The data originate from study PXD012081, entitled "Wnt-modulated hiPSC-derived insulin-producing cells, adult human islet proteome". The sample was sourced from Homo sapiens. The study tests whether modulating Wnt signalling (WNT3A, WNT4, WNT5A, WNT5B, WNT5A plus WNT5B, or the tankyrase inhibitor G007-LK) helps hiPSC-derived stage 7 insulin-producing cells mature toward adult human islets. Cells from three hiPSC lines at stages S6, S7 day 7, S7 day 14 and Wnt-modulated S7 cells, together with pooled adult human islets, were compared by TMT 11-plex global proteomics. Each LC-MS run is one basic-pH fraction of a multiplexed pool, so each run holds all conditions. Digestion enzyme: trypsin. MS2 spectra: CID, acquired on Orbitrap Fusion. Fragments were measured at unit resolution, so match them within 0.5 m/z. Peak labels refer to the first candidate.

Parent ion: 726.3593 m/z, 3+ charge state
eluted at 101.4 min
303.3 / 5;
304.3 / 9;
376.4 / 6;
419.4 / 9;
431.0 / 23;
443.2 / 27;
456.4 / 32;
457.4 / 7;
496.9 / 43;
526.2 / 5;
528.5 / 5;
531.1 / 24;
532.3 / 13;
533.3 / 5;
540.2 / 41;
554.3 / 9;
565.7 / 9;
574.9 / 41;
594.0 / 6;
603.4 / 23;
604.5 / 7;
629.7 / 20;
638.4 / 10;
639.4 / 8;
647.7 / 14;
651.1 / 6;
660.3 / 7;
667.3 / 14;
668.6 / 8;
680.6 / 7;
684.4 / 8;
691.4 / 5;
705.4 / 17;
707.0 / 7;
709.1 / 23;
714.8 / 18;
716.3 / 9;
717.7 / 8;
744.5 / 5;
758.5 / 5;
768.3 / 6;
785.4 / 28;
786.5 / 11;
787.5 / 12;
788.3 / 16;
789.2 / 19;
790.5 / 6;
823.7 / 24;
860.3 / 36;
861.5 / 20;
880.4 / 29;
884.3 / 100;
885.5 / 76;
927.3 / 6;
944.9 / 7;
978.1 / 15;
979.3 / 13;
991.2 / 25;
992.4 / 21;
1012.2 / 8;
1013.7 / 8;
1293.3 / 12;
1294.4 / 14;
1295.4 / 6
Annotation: y8 at 884.3; b6 at 860.3; b14^2 at 823.7; b5 at 789.2; b13^2 at 788.3; b10^2 at 647.7; b10 at 1293.3; b10-18^2 at 638.4; y6 at 716.3; b4 at 660.3
Candidates:
  [TMT6plex]-TDDVEAMSSQPALALDER	high
PTMs: a TMT 6/10/11-plex tag on the N-terminus
Calculated mass: 2176.0521 Da
Cleavages seen: 7 of 17
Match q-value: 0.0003
Source protein: Microtubule-associated protein 1B (MAP1B, P46821)
Neutral mass: 2176.056 Da
Order taken from the database: T1-V4, M7-Q10, P11-A12, L15-R18